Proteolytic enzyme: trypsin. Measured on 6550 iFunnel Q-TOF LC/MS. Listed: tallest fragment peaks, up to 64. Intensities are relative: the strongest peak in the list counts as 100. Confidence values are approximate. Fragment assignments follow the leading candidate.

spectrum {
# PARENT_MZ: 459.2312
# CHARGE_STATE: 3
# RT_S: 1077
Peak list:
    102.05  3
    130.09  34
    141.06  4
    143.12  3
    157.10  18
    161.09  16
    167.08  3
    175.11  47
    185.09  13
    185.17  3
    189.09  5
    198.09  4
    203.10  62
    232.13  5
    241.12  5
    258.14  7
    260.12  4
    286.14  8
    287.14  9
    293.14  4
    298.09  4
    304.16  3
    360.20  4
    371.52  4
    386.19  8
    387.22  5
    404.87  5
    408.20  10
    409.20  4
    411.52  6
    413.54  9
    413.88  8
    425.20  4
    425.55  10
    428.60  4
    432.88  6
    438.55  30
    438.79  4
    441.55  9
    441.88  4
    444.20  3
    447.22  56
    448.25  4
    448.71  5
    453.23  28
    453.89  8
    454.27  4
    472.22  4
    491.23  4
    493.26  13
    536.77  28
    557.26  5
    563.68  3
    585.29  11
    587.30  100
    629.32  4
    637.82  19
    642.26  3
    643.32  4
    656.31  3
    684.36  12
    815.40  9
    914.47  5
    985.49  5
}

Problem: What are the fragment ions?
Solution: 585.29 [y4], 293.14 [y4²⁺], 684.36 [y5 +V], 815.40 [y6 +M], 408.20 [y6²⁺], 914.47 [y7 +V], 985.49 [y8 +A], 493.26 [y8²⁺], 536.77 [y9²⁺ +S], 587.30 [y10²⁺ +T], 637.82 [y11²⁺ +T], 425.55 [y11³⁺], 203.10 [b2 +TT], 185.09 [b2-H2O], 286.14 [b3-H2O], 444.20 [b5-H2O], 175.11 [a2], 453.23 [precursor-H2O³⁺], 161.09 [int(TS-CO)], 189.09 [int(TS)], 258.14 [int(SAV)], 260.12 [int(TSA)], 298.09 [int(HC(+57.02))]

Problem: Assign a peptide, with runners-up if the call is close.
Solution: TTTSAVMVHC(+57.02)LR
Estimated probability: 0.99